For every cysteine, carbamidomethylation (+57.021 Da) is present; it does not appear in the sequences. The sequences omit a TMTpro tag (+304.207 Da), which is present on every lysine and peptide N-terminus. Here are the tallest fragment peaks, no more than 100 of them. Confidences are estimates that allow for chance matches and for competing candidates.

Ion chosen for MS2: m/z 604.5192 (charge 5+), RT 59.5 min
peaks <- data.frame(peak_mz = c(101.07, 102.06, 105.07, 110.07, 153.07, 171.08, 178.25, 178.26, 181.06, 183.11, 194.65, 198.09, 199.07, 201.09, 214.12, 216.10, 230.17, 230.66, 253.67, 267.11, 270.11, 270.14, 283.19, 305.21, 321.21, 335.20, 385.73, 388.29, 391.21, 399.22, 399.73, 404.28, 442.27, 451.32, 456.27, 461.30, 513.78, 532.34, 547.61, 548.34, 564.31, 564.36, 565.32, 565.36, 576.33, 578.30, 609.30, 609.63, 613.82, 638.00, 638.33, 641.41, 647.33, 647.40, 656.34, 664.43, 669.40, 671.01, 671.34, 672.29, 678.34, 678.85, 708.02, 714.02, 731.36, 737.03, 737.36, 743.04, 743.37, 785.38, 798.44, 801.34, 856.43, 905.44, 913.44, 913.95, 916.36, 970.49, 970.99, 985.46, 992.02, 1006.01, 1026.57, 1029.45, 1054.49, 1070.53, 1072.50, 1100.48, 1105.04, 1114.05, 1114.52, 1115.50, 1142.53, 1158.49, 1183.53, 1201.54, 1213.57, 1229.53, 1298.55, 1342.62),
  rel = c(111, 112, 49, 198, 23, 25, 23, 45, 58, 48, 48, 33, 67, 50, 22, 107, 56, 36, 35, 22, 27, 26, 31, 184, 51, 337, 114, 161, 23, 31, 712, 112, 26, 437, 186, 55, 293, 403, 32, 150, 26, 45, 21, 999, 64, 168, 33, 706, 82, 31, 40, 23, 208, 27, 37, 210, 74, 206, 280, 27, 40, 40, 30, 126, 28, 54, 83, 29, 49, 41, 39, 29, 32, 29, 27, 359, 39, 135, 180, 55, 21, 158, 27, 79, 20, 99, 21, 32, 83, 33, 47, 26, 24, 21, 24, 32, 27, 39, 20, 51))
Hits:
  VQHELDEAEERADIAESQVNK - confident
Calculated monoisotopic mass: 3017.5551 Da | Share of listed intensity explained: 78% | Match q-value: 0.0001 | Measured neutral mass: 3017.560 Da | Order not shown by the fragments: E10-R11
Labelled peaks: 101.07 is Imm-Q; 102.06 is Imm-E; 110.07 is Imm-H; 198.09 is internal SQ-H2O; 201.09 is internal EA; 214.12 is internal VN; 216.10 is internal SQ; 267.11 is internal HE; 283.19 is y2++; 305.21 is tag ion; 335.20 is b3++; 391.21 is b4-NH3++; 399.73 is b4++; 404.28 is b1; 451.32 is y1; 456.27 is b5++; 513.78 is b6++; 532.34 is b2; 547.61 is b11+++; 548.34 is y2-NH3; 565.36 is y2; 578.30 is b7++; 609.63 is b13+++; 613.82 is b8++; 641.41 is a3; 647.33 is b14+++; 647.40 is y3-NH3; 664.43 is y3; 669.40 is b3; 671.01 is b15+++; 671.34 is b15+++ isotope; 678.34 is b9++; 678.85 is b9++ isotope; 714.02 is b16+++; 743.04 is b17+++; 743.37 is b17+++ isotope; 798.44 is b4; 856.43 is b12++; 905.44 is b13-NH3++; 913.95 is b13++; 970.49 is b14++; 970.99 is b14++ isotope; 1006.01 is b15++; 1070.53 is b16++; 1105.04 is b17-H2O++; 1114.05 is b17++

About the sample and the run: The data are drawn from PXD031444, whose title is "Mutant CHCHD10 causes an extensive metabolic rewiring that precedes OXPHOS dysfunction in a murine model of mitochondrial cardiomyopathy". The material is from Mus musculus. Sample conditions: material: heart. For digestion, trypsin was used. Fragment spectra were generated by HCD and measured on Orbitrap Fusion Lumos.